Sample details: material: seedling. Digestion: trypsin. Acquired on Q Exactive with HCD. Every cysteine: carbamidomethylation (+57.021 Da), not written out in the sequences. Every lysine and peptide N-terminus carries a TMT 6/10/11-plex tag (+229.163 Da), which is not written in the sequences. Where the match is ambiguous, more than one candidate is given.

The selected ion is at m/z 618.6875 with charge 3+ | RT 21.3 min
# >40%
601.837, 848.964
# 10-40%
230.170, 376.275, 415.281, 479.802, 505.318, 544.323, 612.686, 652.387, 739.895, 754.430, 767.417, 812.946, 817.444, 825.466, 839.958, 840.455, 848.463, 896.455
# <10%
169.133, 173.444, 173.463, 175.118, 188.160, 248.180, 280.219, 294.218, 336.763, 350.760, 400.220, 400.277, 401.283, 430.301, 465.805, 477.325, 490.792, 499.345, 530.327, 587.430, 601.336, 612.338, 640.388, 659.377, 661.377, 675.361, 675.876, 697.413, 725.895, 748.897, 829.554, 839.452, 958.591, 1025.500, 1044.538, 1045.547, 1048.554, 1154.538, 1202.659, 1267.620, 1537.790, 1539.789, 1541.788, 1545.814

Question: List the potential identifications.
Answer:
1. KLEEEDFEK (prob. 99%)

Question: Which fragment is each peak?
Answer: tag ion at 230.17 | b1++ at 294.22 | b2++ at 350.76 | y1 at 376.28 | b3++ at 415.28 | b4++ at 479.80 | y2 at 505.32 | b5++ at 544.32 | b1 at 587.43 | b6++ at 601.84 | p-H2O+++ at 612.69 | y3 at 652.39 | b8++ at 739.90 | y4 at 767.42 | b3 at 829.55 | y5 at 896.46 | b4 at 958.59 | y6 at 1025.50 | y7 at 1154.54 | b6 at 1202.66 | y8 at 1267.62

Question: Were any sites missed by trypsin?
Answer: 1; cleavage was missed after K1.

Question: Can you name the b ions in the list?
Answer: b1, b2, b3, b4, b5, b6 and b8.

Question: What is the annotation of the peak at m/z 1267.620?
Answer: m/z 1267.620 is assigned as y8, that is, the last 8 residues (LEEEDFEK), charge 1+.